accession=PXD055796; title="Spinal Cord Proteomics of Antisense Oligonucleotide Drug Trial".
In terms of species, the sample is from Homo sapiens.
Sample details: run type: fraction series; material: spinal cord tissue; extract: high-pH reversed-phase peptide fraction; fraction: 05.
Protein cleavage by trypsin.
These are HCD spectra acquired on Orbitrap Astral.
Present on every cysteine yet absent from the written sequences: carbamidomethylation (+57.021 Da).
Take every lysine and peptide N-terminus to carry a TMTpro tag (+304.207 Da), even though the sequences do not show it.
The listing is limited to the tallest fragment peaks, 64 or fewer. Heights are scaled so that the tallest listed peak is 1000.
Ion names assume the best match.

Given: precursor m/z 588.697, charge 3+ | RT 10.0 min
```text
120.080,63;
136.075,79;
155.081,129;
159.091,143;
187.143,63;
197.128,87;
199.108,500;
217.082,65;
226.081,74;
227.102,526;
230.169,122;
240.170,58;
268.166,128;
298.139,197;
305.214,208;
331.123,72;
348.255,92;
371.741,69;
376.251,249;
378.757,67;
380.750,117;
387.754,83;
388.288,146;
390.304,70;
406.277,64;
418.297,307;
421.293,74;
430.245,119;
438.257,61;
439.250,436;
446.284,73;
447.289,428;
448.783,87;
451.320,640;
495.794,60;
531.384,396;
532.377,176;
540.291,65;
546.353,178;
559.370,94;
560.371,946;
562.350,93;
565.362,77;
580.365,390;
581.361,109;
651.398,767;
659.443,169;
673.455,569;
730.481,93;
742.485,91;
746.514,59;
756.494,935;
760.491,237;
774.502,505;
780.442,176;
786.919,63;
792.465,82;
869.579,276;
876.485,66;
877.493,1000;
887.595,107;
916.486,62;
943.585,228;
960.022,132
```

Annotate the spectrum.
451.320 y1+
580.365 y2+
651.398 y3+
780.442 y4+
877.493 y5+
439.250 y5++
495.794 y6++
376.251 b1+
447.289 b2+
560.371 b3+
673.455 b4+
774.502 b5+
887.595 b6+
562.350 y2-H2O+
430.245 y5-H2O++
756.494 b5-H2O+
869.579 b6-H2O+
348.255 a1+
532.377 a3+
746.514 a5+
199.108 int PE-CO
227.102 int PE
298.139 int PEA
305.214 tag ion

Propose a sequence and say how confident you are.
1) AALLTIPEAEK: very strong, 99%

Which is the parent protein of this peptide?
Cullin-associated NEDD8-dissociated protein 1 (CAND1, Q86VP6), residues 1181 to 1191.

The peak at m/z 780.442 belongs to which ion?
The ion y4+ accounts for m/z 780.442: the last 4 residues (EAEK), charge 1+.

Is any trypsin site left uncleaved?
No site was missed.